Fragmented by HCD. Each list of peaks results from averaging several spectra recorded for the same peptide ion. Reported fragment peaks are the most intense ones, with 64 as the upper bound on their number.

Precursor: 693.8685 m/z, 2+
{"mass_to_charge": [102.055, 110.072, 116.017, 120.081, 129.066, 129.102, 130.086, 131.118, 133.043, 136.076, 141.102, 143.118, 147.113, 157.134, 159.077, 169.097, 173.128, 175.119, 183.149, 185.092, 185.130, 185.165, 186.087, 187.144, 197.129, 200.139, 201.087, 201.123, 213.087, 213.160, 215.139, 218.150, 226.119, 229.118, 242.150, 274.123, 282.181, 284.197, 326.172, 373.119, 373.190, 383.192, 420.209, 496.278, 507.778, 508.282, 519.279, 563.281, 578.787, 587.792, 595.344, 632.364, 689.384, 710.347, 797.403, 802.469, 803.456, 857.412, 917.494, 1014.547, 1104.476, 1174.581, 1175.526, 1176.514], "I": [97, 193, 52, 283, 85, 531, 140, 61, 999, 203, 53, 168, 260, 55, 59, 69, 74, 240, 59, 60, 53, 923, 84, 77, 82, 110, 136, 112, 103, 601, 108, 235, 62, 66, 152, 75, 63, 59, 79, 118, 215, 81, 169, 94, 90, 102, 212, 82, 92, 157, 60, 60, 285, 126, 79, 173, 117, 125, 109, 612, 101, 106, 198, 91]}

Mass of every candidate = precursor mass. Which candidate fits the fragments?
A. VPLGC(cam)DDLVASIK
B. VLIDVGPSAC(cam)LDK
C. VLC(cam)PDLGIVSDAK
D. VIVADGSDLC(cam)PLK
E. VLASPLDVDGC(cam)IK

The peptide is VLC(cam)PDLGIVSDAK (C).

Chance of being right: 0.99
Fragment assignments: 147.113 -> y1+; 218.150 -> y2+; 420.209 -> y4+; 519.279 -> y5+; 632.364 -> y6+; 689.384 -> y7+; 802.469 -> y8+; 917.494 -> y9+; 1014.547 -> y10+; 507.778 -> y10++; 1174.581 -> y11+; 587.792 -> y11++; 213.160 -> b2+; 373.190 -> b3+; 129.102 -> y1-H2O+; 130.086 -> y1-NH3+; 200.139 -> y2-H2O+; 201.123 -> y2-NH3+; 578.787 -> y11-H2O++; 185.165 -> a2+; 185.092 -> int PD-CO; 213.087 -> int PD; 229.118 -> int DL; 274.123 -> int LC(cam); 284.197 -> int LGI; 326.172 -> int PDL; 373.119 -> int C(cam)PD; 383.192 -> int PDLG; 496.278 -> int PDLGI; 595.344 -> int PDLGIV; 133.043 -> imm(C(cam)); 508.282 -> y10++ iso1